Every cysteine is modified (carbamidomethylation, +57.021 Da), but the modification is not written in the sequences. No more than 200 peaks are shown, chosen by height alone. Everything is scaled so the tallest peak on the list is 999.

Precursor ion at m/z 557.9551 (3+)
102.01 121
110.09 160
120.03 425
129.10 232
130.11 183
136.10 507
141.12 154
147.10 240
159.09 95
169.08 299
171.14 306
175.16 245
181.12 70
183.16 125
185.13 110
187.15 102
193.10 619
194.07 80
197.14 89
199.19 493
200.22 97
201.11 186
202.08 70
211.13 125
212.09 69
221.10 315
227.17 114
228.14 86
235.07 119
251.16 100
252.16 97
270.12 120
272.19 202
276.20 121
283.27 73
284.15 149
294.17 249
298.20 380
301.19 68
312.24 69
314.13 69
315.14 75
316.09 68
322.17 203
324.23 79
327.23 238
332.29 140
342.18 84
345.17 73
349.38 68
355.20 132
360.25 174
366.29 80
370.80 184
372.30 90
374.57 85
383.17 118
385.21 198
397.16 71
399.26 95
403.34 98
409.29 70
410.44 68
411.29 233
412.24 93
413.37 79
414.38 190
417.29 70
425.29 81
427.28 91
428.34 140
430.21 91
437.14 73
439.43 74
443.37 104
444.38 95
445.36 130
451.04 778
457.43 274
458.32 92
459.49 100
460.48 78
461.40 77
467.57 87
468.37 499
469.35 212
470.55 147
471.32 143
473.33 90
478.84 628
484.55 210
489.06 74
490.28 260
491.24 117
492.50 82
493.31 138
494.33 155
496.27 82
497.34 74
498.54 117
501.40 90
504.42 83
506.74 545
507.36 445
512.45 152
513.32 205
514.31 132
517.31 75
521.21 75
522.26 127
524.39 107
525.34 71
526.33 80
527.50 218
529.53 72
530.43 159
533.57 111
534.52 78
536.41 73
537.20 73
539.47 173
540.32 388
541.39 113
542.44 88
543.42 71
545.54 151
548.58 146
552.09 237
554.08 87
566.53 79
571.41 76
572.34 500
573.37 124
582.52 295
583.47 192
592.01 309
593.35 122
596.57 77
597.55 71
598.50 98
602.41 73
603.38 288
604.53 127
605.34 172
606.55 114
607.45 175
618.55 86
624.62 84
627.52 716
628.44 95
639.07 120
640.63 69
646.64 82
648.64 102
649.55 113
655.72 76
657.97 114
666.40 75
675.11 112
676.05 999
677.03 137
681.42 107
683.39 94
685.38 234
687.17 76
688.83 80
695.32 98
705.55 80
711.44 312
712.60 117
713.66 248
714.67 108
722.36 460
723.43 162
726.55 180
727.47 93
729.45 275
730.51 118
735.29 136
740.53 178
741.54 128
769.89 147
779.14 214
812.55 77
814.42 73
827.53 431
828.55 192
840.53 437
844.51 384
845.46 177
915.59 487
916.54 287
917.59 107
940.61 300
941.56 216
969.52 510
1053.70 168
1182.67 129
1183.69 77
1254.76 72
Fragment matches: y11 2+ at 676.05, y11 3+ at 451.04, y10 2+ at 627.52, a2 at 193.10, Imm-Y at 136.10, y6 at 827.53, b2 at 221.10, y9 2+ or b11 2+ at 592.01, y7 at 940.61, y4 at 603.38, y3 or b5 at 490.28, y1 at 175.16, y8 2+ at 527.50, y7 isotope at 941.56, b3 at 322.17, y6 isotope at 828.55, y12 2+ at 726.55, y5 at 740.53, y8 at 1053.70, Imm-H at 110.09, y9 or b11 at 1182.67, y4 isotope at 604.53, Imm-W at 159.09
Peptide: GYTPAELLSHLWER
Assignment confidence: 99%
Modifications: none
Chemical formula: C77H114N20O22
Precursor error: +1.1 ppm
Explained intensity: 22%
Bonds covered: 9 of 13
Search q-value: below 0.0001
Species: Toxoplasma gondii
Neutral mass: 1670.843 Da
Order not fixed by the main ion series: G1-Y2, A5-E6, L11-E13

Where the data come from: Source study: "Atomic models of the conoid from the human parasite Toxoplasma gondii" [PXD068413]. The material is from Toxoplasma gondii. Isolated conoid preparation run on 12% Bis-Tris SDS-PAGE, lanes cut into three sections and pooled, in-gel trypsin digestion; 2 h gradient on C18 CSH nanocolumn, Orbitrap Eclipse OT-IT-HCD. The protease here was trypsin. Recorded on Orbitrap Eclipse. Expect fragment mass errors of up to 0.5 m/z.